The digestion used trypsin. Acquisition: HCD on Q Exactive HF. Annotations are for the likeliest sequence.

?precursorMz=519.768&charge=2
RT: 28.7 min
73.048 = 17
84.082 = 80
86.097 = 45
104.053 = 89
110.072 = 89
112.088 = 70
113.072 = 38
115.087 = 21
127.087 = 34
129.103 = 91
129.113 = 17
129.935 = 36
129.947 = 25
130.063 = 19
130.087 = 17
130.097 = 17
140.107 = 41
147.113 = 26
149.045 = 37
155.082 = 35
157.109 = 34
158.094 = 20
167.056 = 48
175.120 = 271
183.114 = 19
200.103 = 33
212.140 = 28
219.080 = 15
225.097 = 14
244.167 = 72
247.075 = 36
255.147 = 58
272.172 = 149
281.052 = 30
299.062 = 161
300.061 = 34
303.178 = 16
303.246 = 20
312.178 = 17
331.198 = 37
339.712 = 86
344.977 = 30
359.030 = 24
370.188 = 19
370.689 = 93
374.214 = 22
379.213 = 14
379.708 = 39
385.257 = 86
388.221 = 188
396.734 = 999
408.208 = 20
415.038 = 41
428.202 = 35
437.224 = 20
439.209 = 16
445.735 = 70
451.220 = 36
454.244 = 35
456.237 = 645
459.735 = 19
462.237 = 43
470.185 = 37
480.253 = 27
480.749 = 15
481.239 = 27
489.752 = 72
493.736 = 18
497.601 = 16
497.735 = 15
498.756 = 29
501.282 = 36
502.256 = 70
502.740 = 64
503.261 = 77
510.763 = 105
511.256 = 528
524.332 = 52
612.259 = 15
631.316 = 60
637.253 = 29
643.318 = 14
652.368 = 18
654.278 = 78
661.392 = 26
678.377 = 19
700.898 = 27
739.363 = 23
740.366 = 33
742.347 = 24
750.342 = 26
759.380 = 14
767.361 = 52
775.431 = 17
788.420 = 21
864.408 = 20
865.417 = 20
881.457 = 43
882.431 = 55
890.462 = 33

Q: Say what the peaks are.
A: y1 +R 175.120, y2 +P 272.172, y3 +I 385.257, y5^2 +HR 339.712, y6^2 +N 396.734, y7^2 +D 454.244, b2 +MD 247.075, b5 +NHR 654.278, b6 +I 767.361, b7 +P 864.408, y1-H2O 157.109, y1-NH3 158.094, y2-NH3 255.147, y4-NH3 524.332, y5-NH3 661.392, y5-NH3^2 331.198, y6-NH3 775.431, y6-NH3^2 388.221, y7-NH3 890.462, y7-NH3^2 445.735, b5-NH3 637.253, b6-NH3 750.342, a2 219.080, a6 739.363, precursor-H2O^2 510.763, precursor-NH3^2 511.256, internal NHR 408.208, immonium L/I 86.097, immonium M 104.053, immonium H 110.072, immonium R-NH3 112.088, immonium R 129.113, b7 isotope 865.417

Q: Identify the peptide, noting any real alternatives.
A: MDNHRIPR
Confidence in the match: 0.98

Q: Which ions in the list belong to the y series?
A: y1, y2, y3, y5, y6 and y7.

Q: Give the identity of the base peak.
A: m/z 396.734 is y6^2: the last 6 residues (NHRIPR), charge 2+.

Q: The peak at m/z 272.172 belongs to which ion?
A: The ion y2 accounts for m/z 272.172: the last 2 residues (PR), charge 1+.